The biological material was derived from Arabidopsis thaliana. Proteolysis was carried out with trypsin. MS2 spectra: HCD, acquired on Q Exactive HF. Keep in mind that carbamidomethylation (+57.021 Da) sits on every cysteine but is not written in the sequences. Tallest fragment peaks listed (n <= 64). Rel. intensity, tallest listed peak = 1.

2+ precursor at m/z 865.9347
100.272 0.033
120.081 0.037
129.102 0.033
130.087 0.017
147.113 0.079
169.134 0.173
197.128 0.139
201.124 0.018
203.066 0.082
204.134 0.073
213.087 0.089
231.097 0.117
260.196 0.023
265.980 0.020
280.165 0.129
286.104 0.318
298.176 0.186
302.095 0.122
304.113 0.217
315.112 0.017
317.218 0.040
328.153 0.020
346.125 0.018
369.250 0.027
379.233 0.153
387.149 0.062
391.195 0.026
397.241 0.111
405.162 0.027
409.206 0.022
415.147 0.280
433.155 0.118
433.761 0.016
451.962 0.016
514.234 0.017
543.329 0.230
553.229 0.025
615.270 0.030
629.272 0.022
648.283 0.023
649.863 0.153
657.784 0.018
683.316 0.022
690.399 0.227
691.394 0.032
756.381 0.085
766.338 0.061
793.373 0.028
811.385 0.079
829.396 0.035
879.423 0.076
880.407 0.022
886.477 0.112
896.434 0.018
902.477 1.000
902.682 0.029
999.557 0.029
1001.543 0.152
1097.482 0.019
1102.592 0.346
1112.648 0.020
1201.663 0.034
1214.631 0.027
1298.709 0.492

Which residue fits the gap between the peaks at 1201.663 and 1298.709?
The match is proline (P): gap 97.046, residue mass 97.053.

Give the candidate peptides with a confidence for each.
{"SDTEPVTVPDFPWIK": 0.99}

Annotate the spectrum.
120.08 [imm(F)], 129.10 [y1-H2O], 130.09 [y1-NH3], 147.11 [y1], 169.13 [PV-CO internal], 197.13 [PV internal], 201.12 [VT internal], 203.07 [b2], 213.09 [PD internal], 231.10 [TE internal], 260.20 [y2], 280.17 [PVT-H2O internal], 286.10 [b3-H2O], 298.18 [PVT internal], 304.11 [b3], 328.15 [TEP internal], 346.13 [DTE internal], 397.24 [PVTV internal], 405.16 [a4], 415.15 [b4-H2O], 433.16 [b4], 543.33 [y4], 629.27 [b6], 649.86 [y11++], 690.40 [y5], 811.39 [b8-H2O], 829.40 [b8], 902.48 [y7], 1001.54 [y8], 1102.59 [y9], 1201.66 [y10], 1298.71 [y11]

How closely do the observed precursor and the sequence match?
That is an error of -0.8 ppm, since the calculated m/z is 865.9354.

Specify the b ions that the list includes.
b2, b3, b4, b6 and b8.

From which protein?
UDP-glycosyltransferase 90A1 (UGT90A1, Q9ZVX4), residues 172 to 186; the same sequence is also encoded elsewhere (other genes: 3).